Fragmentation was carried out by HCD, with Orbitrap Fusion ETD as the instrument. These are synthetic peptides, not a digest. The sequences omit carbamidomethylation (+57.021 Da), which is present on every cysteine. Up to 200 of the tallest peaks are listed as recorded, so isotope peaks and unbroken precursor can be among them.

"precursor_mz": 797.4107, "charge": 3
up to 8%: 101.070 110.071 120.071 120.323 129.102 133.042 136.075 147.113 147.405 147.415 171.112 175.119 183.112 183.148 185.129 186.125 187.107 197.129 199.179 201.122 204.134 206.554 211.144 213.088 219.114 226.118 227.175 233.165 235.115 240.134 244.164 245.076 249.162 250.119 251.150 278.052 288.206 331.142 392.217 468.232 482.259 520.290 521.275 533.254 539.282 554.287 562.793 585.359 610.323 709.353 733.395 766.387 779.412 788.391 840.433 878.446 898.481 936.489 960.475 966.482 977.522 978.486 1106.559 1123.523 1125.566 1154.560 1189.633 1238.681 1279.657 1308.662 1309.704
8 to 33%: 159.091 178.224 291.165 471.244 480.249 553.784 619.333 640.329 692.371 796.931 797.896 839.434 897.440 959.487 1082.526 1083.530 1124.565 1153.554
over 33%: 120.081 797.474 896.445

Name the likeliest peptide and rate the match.
1. APHITATPTSFLAWGAQTFTSGK - confident, 99%

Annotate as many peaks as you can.
101.07: imm Q
110.07: imm H
120.08: imm F
129.10: y1-H2O+
147.11: y1+
159.09: imm W
185.13: LA internal
186.13: y2-H2O+
187.11: y2-NH3+
201.12: b4-H2O++
204.13: y2+
235.12: PH internal
251.15: HI internal
291.17: y3+
392.22: y4+
480.25: b10-H2O++
520.29: b5+
521.28: y5-H2O+
533.25: y10-NH3++
539.28: y5+
553.78: b11-H2O++
554.29: b11-H2O++ iso1
562.79: b11++
610.32: b12-H2O++
619.33: b12++
640.33: y6+
692.37: b7+
839.43: y8+
840.43: y8+ iso1
878.45: y9-H2O+
896.45: y9+
897.44: y9+ iso1
959.49: b10-H2O+
960.48: b10-H2O+ iso1
977.52: b10+
1082.53: y10+
1083.53: y10+ iso1
1106.56: b11-H2O+
1124.57: b11+
1125.57: b11+ iso1
1153.55: y11+
1154.56: y11+ iso1

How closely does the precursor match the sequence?
Error in ppm: +1.5 (calculated m/z 797.4095).

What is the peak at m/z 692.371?
m/z 692.371 = b7+; the first 7 residues (APHITAT), charge 1+.